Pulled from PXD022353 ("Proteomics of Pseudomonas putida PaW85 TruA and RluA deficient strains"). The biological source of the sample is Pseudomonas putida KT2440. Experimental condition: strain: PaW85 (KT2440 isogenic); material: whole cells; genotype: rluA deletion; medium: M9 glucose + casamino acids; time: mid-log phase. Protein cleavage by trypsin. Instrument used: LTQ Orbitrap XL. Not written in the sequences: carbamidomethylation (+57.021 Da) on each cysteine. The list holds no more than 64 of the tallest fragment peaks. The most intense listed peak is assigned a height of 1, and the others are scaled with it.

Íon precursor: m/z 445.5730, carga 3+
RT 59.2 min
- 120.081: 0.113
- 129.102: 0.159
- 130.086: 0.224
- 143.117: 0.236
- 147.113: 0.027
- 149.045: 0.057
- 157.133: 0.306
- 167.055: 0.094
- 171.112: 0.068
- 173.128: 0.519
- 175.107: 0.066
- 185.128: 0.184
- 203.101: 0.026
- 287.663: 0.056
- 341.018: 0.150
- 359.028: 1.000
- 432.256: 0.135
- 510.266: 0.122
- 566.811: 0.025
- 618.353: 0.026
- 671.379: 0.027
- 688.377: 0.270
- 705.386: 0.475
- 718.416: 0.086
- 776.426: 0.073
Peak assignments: y1 +K (147.113), y6 (671.379), y10(2+) (510.266), y11(2+) +I (566.811), b2 +TT (203.101), y1-18 (129.102), y1-17 (130.086), a2 (175.107), imm(F) (120.081)
Interpretation: TTIGFGSPNKQGK
Match confidence: 90%
Mods: none | Precursor mass error: -1.4 ppm | Species: Pseudomonas putida